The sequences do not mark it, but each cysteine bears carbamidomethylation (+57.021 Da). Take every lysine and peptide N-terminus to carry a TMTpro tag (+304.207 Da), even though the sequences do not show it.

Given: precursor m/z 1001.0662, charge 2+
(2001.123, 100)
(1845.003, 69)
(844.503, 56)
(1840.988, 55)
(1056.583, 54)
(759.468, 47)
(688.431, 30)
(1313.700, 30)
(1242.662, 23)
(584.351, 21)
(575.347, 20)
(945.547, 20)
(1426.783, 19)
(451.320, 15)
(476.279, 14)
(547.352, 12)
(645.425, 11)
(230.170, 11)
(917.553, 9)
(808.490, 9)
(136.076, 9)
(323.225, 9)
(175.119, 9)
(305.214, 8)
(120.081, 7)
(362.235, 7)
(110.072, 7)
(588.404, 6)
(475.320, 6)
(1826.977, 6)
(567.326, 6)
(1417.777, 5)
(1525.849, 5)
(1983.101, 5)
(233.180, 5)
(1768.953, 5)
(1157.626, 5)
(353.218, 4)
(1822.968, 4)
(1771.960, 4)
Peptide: GNVLAWPDFLPGVVGR
Reliability: 0.99
Modified residues: only the fixed ones | Chemical formula: C88[13C]7H146N22[15N]2O23 | Calculated monoisotopic mass: 2000.1168 Da | Protein's organism: Python bivittatus | Order not fixed by the main ion series: P7-D8, F9-L10, P11-G15
Labelled peaks: imm F 120.081; y(1) 175.119; tag ion 305.214; internal PGVV 353.218; b(1) 362.235; b(2) 476.279; a(3) 547.352; y(6)-17 567.326; b(3) 575.347; y(6) 584.351; b(4) 688.431; b(5) 759.468; y(8) 844.503; a(6) 917.553; b(6) 945.547; y(10) 1056.583; b(8) 1157.626; y(11) 1242.662; y(12) 1313.700; b(10) 1417.777; y(13) 1426.783; y(14) 1525.849; p 2001.123

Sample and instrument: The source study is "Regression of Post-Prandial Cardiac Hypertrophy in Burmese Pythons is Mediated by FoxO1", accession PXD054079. Organism of origin: Python bivittatus. Experimental condition: material: heart ventricle tissue; mixed: pooled feeding timepoints (TMT multiplex). Digestion of the proteins employed trypsin. Instrument used: Q Exactive HF-X. The peak lists were processed by MaxQuant, which moves fragments of known charge to their 1+ m/z.